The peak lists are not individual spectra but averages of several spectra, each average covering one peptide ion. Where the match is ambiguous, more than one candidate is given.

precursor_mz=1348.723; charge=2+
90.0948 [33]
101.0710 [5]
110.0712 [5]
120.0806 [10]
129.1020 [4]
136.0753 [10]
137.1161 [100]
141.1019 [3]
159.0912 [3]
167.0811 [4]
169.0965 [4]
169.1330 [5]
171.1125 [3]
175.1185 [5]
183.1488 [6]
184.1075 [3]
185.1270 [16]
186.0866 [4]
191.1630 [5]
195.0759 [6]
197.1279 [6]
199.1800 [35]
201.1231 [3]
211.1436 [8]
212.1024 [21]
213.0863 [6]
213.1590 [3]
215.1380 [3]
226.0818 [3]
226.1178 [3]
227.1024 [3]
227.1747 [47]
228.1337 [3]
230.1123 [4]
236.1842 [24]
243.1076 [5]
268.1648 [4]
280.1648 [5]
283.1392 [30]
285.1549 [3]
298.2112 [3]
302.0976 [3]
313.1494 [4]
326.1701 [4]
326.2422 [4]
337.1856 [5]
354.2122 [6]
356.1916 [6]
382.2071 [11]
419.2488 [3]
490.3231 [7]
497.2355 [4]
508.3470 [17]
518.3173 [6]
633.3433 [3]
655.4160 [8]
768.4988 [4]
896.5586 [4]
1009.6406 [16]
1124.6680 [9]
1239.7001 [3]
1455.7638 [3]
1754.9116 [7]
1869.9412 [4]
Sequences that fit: {"LIVK(deam)PN(deam)AVN(deam)GELSEDDIQLFPLLR": "35%", "LIVK(deam)PNAVN(deam)GELSEDDIQ(deam)LFPLLR": "20%", "LIVK(deam)PN(deam)AVNGELSEDDIQ(deam)LFPLLR": "5%"}
The site of the modification is ambiguous.
Fragment annotation (top candidate):
90.0948 [33] <none>
101.0710 [5] <imm Q>
110.0712 [5] <none>
120.0806 [10] <imm F>
129.1020 [4] <none>
136.0753 [10] <none>
137.1161 [100] <none>
141.1019 [3] <none>
159.0912 [3] <none>
167.0811 [4] <none>
169.0965 [4] <none>
169.1330 [5] <none>
171.1125 [3] <none>
175.1185 [5] <y1>
183.1488 [6] <none>
184.1075 [3] <none>
185.1270 [16] <none>
186.0866 [4] <none>
191.1630 [5] <none>
195.0759 [6] <none>
197.1279 [6] <none>
199.1800 [35] <a2>
201.1231 [3] <none>
211.1436 [8] <none>
212.1024 [21] <none>
213.0863 [6] <none>
213.1590 [3] <none>
215.1380 [3] <none>
226.0818 [3] <none>
226.1178 [3] <none>
227.1024 [3] <none>
227.1747 [47] <b2>
228.1337 [3] <none>
230.1123 [4] <none>
236.1842 [24] <none>
243.1076 [5] <none>
268.1648 [4] <none>
280.1648 [5] <none>
283.1392 [30] <none>
285.1549 [3] <none>
298.2112 [3] <none>
302.0976 [3] <none>
313.1494 [4] <none>
326.1701 [4] <none>
326.2422 [4] <b3>
337.1856 [5] <none>
354.2122 [6] <none>
356.1916 [6] <none>
382.2071 [11] <none>
419.2488 [3] <none>
490.3231 [7] <none>
497.2355 [4] <none>
508.3470 [17] <none>
518.3173 [6] <none>
633.3433 [3] <none>
655.4160 [8] <none>
768.4988 [4] <none>
896.5586 [4] <none>
1009.6406 [16] <none>
1124.6680 [9] <none>
1239.7001 [3] <none>
1455.7638 [3] <none>
1754.9116 [7] <none>
1869.9412 [4] <none>

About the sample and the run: The material is from Escherichia coli. Peptides were fragmented with HCD.